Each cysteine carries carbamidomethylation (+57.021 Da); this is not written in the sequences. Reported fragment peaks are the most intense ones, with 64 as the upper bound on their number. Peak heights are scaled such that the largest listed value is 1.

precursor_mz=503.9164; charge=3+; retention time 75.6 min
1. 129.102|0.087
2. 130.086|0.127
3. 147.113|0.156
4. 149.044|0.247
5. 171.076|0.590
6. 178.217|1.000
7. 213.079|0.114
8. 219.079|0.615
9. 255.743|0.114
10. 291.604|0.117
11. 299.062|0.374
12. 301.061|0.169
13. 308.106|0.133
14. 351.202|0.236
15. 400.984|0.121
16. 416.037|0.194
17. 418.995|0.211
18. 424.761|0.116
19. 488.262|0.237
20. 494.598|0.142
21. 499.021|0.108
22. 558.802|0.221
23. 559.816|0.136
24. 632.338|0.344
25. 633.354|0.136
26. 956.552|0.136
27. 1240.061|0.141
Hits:
1) DMFCK[GG]ILHGFK | 99%
Molecular formula: C68H104N18O17S2 | Calculated mass: 1508.7268 Da | Bonds covered: 5 of 10 | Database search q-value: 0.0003 | Protein match: Transportin-1 (TNPO1, Q92973) | Residues: 859-869 | Protein's organism: Homo sapiens | Observed mass: 1508.727 Da | Order not shown by the fragments: D1-M2, C4-L7, G9-F10
Annotation:
a2+ 219.079
y9++ 632.338
y4+ 488.262
y3+ 351.202
y8++ 558.802
y1+ 147.113
y1-NH3+ 130.086
y1-H2O+ 129.102

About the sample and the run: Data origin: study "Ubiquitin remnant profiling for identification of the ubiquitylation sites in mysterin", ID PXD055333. The sample analysed here came from Homo sapiens. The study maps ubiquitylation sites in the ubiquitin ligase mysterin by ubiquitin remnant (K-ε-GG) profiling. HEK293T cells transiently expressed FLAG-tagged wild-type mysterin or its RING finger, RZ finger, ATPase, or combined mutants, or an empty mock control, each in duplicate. Sample details: strain: HEK293T; material: cells; extract: K-ε-GG ubiquitin remnant peptide enrichment. The proteins underwent trypsin digestion. Precursors were fragmented using HCD; instrument: Orbitrap Fusion Lumos.